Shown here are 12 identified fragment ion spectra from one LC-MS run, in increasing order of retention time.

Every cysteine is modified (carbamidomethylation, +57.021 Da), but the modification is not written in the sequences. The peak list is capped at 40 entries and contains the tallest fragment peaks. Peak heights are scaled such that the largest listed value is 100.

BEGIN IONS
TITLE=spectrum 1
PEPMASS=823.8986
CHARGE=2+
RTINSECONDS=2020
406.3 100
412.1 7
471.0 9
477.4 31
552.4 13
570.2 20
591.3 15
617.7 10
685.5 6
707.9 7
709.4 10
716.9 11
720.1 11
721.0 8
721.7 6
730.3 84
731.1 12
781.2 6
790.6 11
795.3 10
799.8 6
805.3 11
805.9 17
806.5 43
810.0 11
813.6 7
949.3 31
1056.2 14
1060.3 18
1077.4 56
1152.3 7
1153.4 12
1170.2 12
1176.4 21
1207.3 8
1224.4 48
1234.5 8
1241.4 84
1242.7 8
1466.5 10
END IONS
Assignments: 406.3 y3, 477.4 y4, 591.3 y5, 720.1 y6, 949.3 y8, 1077.4 y9, 1176.4 y10, 716.9 y12²⁺, 471.0 b4, 570.2 b5, 1056.2 b9, 1170.2 b10, 1241.4 b11, 1466.5 b13, 1060.3 y9-NH3, 707.9 y12-H2O²⁺, 795.3 b7-H2O, 1152.3 b10-H2O, 1153.4 b10-NH3, 1224.4 b11-NH3
Interpretation: VDQQVQDNENAPQR[Label:13C(6)]
How sure: firm, 99%
PTMs: a heavy SILAC label on R14 | Precursor mass error: +4.5 ppm | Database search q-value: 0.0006 | Precursor neutral mass: 1645.783 Da

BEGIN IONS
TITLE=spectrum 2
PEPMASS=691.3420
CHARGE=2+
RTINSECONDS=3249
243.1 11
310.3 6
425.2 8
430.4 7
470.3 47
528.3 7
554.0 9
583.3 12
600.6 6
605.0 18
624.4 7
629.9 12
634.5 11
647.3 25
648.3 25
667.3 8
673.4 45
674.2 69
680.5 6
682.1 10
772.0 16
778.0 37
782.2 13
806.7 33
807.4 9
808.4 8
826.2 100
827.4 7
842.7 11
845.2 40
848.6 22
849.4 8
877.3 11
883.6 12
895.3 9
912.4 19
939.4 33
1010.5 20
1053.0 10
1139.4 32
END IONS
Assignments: 310.3 y2, 470.3 y3, 583.3 y4, 826.2 y6, 939.4 y7, 1010.5 y8, 1139.4 y9, 243.1 b2, 912.4 b8, 680.5 y5-NH3, 425.2 b4-H2O, 667.3 b6-H2O, 782.2 b7-NH3, 895.3 b8-NH3, 528.3 a5, 827.4 y6+i
Interpretation: LEEALENLCER[Label:13C(6)]
How sure: firm, 99%
PTMs: a heavy SILAC label on R11 | Precursor mass error: +3.2 ppm | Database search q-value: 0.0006 | Precursor neutral mass: 1380.669 Da

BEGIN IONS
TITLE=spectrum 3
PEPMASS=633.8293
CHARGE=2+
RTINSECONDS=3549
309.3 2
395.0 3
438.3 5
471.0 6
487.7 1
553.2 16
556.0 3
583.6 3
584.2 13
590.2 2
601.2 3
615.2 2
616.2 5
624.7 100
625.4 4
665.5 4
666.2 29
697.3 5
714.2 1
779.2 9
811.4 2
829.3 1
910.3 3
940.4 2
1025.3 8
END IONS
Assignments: 309.3 y2, 438.3 y3, 553.2 y4, 666.2 y5, 779.2 y6, 910.3 y7, 1025.3 y8, 601.2 b5, 829.3 b7, 471.0 b4-NH3, 584.2 b5-NH3, 697.3 b6-NH3, 811.4 b7-H2O, 940.4 b8-H2O, 624.7 prec-H2O²⁺
Interpretation: QLDMILDEQR[Label:13C(6)]
How sure: firm, 99%
PTMs: a heavy SILAC label on R10 | Precursor mass error: +4.7 ppm | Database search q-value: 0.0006 | Precursor neutral mass: 1265.644 Da

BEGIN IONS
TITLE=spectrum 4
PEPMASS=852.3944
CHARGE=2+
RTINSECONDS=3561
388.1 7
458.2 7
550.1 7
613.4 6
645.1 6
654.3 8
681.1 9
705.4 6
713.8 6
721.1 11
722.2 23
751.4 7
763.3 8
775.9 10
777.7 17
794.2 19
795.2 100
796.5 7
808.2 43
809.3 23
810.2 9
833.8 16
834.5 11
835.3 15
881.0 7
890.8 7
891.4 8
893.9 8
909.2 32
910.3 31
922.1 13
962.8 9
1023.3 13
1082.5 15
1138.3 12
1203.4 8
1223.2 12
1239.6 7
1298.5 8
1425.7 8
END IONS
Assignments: 795.2 y7, 910.3 y8, 1023.3 y9, 1138.3 y10, 1239.6 y11, 1425.7 y13, 681.1 b6, 794.2 b7, 909.2 b8, 1223.2 b11
Interpretation: FMADTDLDPGCTLNK[Label:13C(6)]
How sure: firm, 99%
PTMs: a heavy SILAC label on K15 | Precursor mass error: +6.1 ppm | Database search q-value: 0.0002 | Precursor neutral mass: 1702.774 Da

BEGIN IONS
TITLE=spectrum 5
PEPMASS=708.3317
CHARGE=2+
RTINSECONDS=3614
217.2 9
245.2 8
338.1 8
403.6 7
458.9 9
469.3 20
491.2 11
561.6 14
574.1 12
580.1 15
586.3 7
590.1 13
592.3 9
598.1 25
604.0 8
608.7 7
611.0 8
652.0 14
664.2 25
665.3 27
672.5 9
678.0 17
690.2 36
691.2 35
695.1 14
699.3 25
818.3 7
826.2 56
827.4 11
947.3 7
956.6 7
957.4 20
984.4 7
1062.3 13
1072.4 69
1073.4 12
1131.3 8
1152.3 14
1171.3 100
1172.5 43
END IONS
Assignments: 469.3 y5, 598.1 y6, 826.2 y8, 957.4 y9, 1072.4 y10, 1171.3 y11, 586.3 y11²⁺, 652.0 y12²⁺, 245.2 b2, 458.9 b4, 590.1 b5, 818.3 b7, 947.3 b8, 1062.3 b9, 580.1 y6-H2O, 695.1 y7-H2O, 217.2 a2, 699.3 prec-H2O²⁺, 827.4 y8+i, 1073.4 y10+i
Interpretation: IMVDMLDEDGSGK[Label:13C(6)]
How sure: firm, 99%
PTMs: a heavy SILAC label on K13 | Precursor mass error: +5.2 ppm | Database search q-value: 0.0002 | Precursor neutral mass: 1414.649 Da

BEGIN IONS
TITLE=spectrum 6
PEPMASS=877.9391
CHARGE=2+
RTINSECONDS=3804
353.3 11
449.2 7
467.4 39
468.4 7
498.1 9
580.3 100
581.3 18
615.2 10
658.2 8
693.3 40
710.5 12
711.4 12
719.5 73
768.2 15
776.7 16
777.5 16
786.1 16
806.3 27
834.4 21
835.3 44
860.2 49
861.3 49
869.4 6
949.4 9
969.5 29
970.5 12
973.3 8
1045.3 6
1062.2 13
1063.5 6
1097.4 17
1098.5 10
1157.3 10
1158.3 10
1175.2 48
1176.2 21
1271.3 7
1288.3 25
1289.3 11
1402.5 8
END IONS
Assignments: 353.3 y3, 467.4 y4, 580.3 y5, 693.3 y6, 806.3 y7, 969.5 y8, 1097.4 y9, 719.5 y12²⁺, 776.7 y13²⁺, 834.4 y14²⁺, 658.2 b6, 786.1 b7, 949.4 b8, 1062.2 b9, 1175.2 b10, 1288.3 b11, 1402.5 b12, 449.2 y4-H2O, 710.5 y12-H2O²⁺, 1045.3 b9-NH3, 1157.3 b10-H2O, 1158.3 b10-NH3, 1271.3 b11-NH3, 468.4 y4+i, 581.3 y5+i, 970.5 y8+i, 1098.5 y9+i, 1176.2 b10+i, 1289.3 b11+i
Interpretation: SDDPDQQYLILNTAR[Label:13C(6)]
How sure: firm, 99%
PTMs: a heavy SILAC label on R15 | Precursor mass error: +3.3 ppm | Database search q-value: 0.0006 | Precursor neutral mass: 1753.864 Da

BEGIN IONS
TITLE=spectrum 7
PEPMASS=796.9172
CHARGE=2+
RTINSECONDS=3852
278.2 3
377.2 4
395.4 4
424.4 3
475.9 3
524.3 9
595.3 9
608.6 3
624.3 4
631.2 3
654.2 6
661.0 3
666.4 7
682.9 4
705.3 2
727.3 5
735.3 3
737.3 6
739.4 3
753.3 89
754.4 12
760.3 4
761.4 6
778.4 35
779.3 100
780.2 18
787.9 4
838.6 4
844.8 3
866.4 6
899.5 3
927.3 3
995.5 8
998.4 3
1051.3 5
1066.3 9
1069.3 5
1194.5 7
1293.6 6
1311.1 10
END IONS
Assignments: 395.4 y3, 524.3 y4, 595.3 y5, 666.4 y6, 737.3 y7, 866.4 y8, 995.5 y9, 1066.3 y10, 1194.5 y11, 727.3 b7, 927.3 b9, 998.4 b10, 377.2 y3-H2O, 787.9 prec-H2O²⁺
Interpretation: EAVVQAEEAAAEITR[Label:13C(6)]
How sure: firm, 99%
PTMs: a heavy SILAC label on R15 | Precursor mass error: +3.1 ppm | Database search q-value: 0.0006 | Precursor neutral mass: 1591.820 Da

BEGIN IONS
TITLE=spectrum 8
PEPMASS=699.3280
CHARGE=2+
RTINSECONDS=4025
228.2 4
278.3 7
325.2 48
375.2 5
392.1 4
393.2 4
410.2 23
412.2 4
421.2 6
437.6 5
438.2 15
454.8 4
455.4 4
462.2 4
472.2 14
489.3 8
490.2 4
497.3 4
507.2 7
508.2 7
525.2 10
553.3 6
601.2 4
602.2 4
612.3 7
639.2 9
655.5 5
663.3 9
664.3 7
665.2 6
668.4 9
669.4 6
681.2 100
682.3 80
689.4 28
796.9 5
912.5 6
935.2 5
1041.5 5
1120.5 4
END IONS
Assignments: 278.3 y2, 553.3 y4, 668.4 y5, 912.5 y7, 1041.5 y8, 601.2 b5, 1120.5 b9
Interpretation: WGLEDEDFQPR[Label:13C(6)]
How sure: good, 90%
PTMs: a heavy SILAC label on R11 | Precursor mass error: +4.3 ppm | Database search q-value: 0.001 | Precursor neutral mass: 1396.641 Da

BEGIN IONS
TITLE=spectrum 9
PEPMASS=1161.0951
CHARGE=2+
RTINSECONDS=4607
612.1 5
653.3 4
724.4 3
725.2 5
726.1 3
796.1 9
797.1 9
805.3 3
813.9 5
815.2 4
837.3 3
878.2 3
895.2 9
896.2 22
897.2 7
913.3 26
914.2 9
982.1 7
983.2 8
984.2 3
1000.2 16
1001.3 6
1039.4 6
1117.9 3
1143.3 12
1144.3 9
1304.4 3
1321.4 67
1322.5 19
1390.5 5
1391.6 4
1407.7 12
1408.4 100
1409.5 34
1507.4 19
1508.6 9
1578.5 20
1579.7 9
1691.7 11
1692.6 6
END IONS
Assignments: 653.3 y6, 1321.4 y13, 1408.4 y14, 1507.4 y15, 1578.5 y16, 1691.7 y17, 913.3 b8, 1000.2 b9, 1304.4 y13-NH3, 1390.5 y14-H2O, 612.1 b5-H2O, 725.2 b6-H2O, 796.1 b7-H2O, 797.1 b7-NH3, 895.2 b8-H2O, 896.2 b8-NH3, 983.2 b9-NH3, 897.2 b8-NH3+i, 914.2 b8+i, 984.2 b9-NH3+i, 1001.3 b9+i, 1322.5 y13+i, 1391.6 y14-H2O+i, 1409.5 y14+i, 1579.7 y16+i, 1692.6 y17+i
Interpretation: ENCLILAVSPANSDLANSDALK[Label:13C(6)]
How sure: good, 90%
PTMs: a heavy SILAC label on K22 | Precursor mass error: +3.5 ppm | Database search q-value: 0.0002 | Precursor neutral mass: 2320.176 Da

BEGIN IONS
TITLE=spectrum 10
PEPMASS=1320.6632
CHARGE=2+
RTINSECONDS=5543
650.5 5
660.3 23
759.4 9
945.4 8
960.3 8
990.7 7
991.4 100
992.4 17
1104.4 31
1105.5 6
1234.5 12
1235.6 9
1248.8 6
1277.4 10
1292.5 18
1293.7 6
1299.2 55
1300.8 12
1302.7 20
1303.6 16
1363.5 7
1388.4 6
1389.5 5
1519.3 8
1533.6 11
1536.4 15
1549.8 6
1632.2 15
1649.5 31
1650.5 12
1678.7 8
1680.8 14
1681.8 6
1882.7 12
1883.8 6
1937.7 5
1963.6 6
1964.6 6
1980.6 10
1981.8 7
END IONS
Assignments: 991.4 y9, 1104.4 y10, 1292.5 y12, 1549.8 y14, 1678.7 y15, 1980.6 y18, 990.7 y18²⁺, 660.3 b6, 1536.4 b14, 1649.5 b15, 1963.6 y18-NH3, 945.4 b9-NH3, 1388.4 b13-NH3, 992.4 y9+i, 1105.5 y10+i, 1389.5 b13-NH3+i, 1650.5 b15+i, 1964.6 y18-NH3+i, 1981.8 y18+i
Interpretation: QLFALSCAAEEQGMLPEDLSGVIR[Label:13C(6)]
How sure: good, 90%
PTMs: a heavy SILAC label on R24 | Precursor mass error: +3.3 ppm | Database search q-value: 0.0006 | Precursor neutral mass: 2639.312 Da

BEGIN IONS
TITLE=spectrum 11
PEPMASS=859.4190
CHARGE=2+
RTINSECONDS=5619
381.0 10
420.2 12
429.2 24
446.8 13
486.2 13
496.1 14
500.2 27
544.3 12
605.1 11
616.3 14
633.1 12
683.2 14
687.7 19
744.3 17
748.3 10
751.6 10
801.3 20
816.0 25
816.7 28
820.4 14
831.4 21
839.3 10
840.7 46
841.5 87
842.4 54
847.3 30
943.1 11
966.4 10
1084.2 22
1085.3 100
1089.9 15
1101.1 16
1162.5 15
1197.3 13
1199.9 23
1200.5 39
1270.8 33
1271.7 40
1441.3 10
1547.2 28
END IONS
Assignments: 486.2 y3, 1085.3 y8, 1200.5 y9, 1271.7 y10, 633.1 b6, 429.2 b4-H2O, 500.2 b5-H2O, 605.1 a6
Interpretation: EFGIADPEEIMWFK[Label:13C(6)]
How sure: good, 90%
PTMs: a heavy SILAC label on K14 | Precursor mass error: +4.1 ppm | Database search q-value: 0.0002 | Precursor neutral mass: 1716.823 Da

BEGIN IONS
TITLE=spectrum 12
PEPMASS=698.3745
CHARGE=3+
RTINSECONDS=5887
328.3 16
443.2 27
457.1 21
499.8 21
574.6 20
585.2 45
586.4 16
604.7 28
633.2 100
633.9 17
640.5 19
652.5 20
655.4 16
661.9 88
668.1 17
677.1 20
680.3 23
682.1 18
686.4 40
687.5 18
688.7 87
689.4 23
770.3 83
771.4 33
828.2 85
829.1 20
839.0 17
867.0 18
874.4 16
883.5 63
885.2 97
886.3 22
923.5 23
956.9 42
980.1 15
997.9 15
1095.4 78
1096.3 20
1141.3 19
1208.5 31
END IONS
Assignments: 328.3 y2, 457.1 y3, 585.2 y4, 828.2 y7, 885.2 y8, 499.8 y9²⁺, 770.3 b7, 1095.4 b10, 1208.5 b11, 633.2 b12²⁺, 661.9 b13²⁺, 883.5 b17²⁺, 956.9 b18²⁺, 682.1 y5-H2O, 874.4 b17-H2O²⁺, 443.2 y8²⁺ or a4, 604.7 b11²⁺ or y11-H2O²⁺, 586.4 y4+i, 829.1 y7+i, 886.3 y8+i, 1096.3 b10+i
Interpretation: LPFLDIAPLDIGGADQEFR[Label:13C(6)]
How sure: firm, 99%
PTMs: a heavy SILAC label on R19 | Precursor mass error: +3.8 ppm | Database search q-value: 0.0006 | Precursor neutral mass: 2092.102 Da

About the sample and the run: The sample under study is from Mus musculus. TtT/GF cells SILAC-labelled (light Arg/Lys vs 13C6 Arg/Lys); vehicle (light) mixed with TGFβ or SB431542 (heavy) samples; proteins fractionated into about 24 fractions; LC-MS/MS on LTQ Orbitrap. Conditions of this sample: strain: TtT/GF; material: cultured cells; silac mix: vehicle (light) and SB431542 TGFβ receptor I inhibitor (heavy); fraction: fraction 1. The digestion used trypsin. Run on LTQ Orbitrap. The fragment scans are low resolution (about ±0.5 m/z).